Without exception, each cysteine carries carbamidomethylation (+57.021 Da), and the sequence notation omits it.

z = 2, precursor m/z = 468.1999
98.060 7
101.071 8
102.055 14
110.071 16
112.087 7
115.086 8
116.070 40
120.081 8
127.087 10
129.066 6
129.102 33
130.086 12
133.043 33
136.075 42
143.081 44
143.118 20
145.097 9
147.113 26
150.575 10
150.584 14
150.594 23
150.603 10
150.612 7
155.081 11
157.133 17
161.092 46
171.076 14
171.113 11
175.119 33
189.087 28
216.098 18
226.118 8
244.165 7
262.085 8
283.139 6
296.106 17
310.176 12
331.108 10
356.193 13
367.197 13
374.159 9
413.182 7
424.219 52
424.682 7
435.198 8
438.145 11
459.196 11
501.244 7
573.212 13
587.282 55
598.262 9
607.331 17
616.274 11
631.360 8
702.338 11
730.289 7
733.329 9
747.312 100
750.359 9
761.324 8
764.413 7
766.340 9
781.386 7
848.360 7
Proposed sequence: STCYGGYK, probability 99%
Chemical formula: C40H58N10O14S | Monoisotopic mass: 934.3855 Da | Error: -0.2 ppm | Protein's organism: Homo sapiens | Observed mass: 934.385 Da | Residues whose order the peaks leave open: none
Fragment assignments:
y1 147.113
y2 310.176
y3 367.197
y4 424.219
y5 587.282
y6 747.312
y6^2 374.159
y7 848.360
y7^2 424.682
b2 189.087
y1-H2O 129.102
y1-NH3 130.086
y6-NH3 730.289
b2-H2O 171.076
b3-H2O 331.108
a2 161.092
prec-H2O^2 459.196
internal-TC 262.085
internal-CYGG 438.145
immonium C(cam) 133.043
immonium Y 136.075

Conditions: Sample source (organism): Homo sapiens. The study characterizes the extracellular matrix of primary liver cancers (hepatocellular carcinoma and cholangiocarcinoma) by decellularizing tumor and adjacent liver tissue and profiling the matrix proteome, alongside mechanical testing. Tumor and adjacent non-tumor matrix scaffolds from patients were analyzed by label-free proteomics, some with repeat injections. Protein cleavage by trypsin. Precursors were fragmented using HCD; instrument: Orbitrap Fusion Lumos.